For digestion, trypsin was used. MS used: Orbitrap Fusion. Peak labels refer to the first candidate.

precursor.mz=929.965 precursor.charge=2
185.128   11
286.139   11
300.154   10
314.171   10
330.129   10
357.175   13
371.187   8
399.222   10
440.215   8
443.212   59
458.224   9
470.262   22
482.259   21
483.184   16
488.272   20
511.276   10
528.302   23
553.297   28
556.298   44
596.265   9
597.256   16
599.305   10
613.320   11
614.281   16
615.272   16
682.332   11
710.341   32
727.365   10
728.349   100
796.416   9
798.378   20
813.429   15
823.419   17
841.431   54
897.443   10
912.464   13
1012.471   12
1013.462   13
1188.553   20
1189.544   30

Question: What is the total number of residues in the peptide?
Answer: The peptide has 17 residues.

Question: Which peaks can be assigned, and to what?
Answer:
b2: 185.128
internal-IGD: 286.139
internal-EIG: 300.154
b3: 314.171
internal-AEE: 330.129
internal-GDLA: 357.175
internal-IGDL: 399.222
b4: 443.212
a5: 528.302
b5: 556.298
b6: 613.320
b7-H2O: 710.341
b7: 728.349
b8-H2O: 823.419
b8: 841.431
b9: 912.464

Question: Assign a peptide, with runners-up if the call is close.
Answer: {"LAEEIGDLATVESMPRQ": 0.98}

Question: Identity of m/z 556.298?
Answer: The ion observed at m/z 556.298 is b5. It represents the first 5 residues (LAEEI), charge 1+.

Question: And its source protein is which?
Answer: Translation initiation factor IF-3 (infC, A0A2I1I075), residues 148 to 164.

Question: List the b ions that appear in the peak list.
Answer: b2, b3, b4, b5, b6, b7, b8 and b9.

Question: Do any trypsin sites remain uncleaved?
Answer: Yes: after R16 (1 in all).